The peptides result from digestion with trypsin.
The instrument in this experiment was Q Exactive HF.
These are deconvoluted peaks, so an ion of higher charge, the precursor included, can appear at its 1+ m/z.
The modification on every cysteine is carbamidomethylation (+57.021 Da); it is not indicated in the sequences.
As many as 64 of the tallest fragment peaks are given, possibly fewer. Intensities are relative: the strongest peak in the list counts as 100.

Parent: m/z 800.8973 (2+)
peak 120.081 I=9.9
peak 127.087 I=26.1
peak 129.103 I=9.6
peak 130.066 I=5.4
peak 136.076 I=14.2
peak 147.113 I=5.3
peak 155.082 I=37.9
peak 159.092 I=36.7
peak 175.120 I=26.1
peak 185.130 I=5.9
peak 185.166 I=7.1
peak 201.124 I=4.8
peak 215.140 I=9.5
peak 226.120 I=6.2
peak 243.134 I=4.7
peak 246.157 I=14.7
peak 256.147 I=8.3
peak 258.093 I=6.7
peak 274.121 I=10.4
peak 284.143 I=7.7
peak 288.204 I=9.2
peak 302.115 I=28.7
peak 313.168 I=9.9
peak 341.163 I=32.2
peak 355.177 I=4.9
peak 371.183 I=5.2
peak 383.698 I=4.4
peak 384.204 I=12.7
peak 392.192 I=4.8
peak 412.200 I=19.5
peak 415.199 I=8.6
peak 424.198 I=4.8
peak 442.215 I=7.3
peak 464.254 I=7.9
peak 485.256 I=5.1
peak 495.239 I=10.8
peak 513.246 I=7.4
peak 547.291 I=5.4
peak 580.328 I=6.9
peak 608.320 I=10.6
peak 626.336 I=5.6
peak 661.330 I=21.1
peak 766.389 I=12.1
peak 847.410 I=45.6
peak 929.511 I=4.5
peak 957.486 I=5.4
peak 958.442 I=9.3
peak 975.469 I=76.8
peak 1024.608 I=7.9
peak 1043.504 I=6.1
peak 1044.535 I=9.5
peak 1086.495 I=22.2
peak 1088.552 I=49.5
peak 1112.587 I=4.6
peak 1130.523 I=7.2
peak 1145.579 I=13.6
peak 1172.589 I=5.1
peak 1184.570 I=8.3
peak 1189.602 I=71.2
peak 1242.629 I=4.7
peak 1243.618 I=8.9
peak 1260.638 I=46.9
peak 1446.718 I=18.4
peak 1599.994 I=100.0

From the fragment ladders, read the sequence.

The precursor ion at m/z 800.8973 carries charge 2+, so its neutral mass is 1599.780 Da.

From a start of water plus a proton (19.018), the y ions read from the C-terminal end:
y1 175.120: +156.102 = R
y2 246.157: +71.037 = A
y? 547.291: +301.134 = an unassigned stretch
y? 661.330: +114.039 = N
y? 847.410: +186.080 = W
y? 975.469: +128.059 = Q
y? 1088.552: +113.083 = L/I
y? 1189.602: +101.050 = T
y? 1260.638: +71.036 = A
y? 1446.718: +186.080 = W
Whole peptide (MH+) minus the last y ion: 154.07 = perhaps G + P (order unknown)

Reading from the N-terminal end, the b series starts at a proton (1.007):
b2 155.082: +154.075 = perhaps G + P (order unknown)
b3 341.163: +186.081 = W
b4 412.200: +71.037 = A
b5 513.246: +101.046 = T
b6 626.336: +113.090 = L/I

These singly charged ions give only part of the sequence: <154.075>WATLQWN<301.134>AR. L stands for leucine or isoleucine, which have the same mass.

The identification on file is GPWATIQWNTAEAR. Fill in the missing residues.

154.075 Da is GP, whose residues add up to 154.074.
301.134 Da is TAE, whose residues add up to 301.127.
Calculated mass 1599.779 Da; observed 1599.780 Da.

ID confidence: 99%
Ions assigned: 175.120 y1 | 246.157 y2 | 547.291 y5 | 661.330 y6 | 847.410 y7 | 975.469 y8 | 1088.552 y9 | 1189.602 y10 | 1260.638 y11 | 1446.718 y12 | 155.082 b2 | 341.163 b3 | 412.200 b4 | 513.246 b5 | 626.336 b6 | 415.199 y7-H2O²⁺ | 958.442 y8-NH3 | 1242.629 y11-H2O | 1243.618 y11-NH3 | 495.239 b5-H2O | 608.320 b6-H2O | 127.087 a2 | 313.168 a3 | 384.204 a4 | 485.256 a5 | 215.140 int. TI | 256.147 int. PW-CO | 284.143 int. PW | 355.177 int. PWA | 159.092 immonium W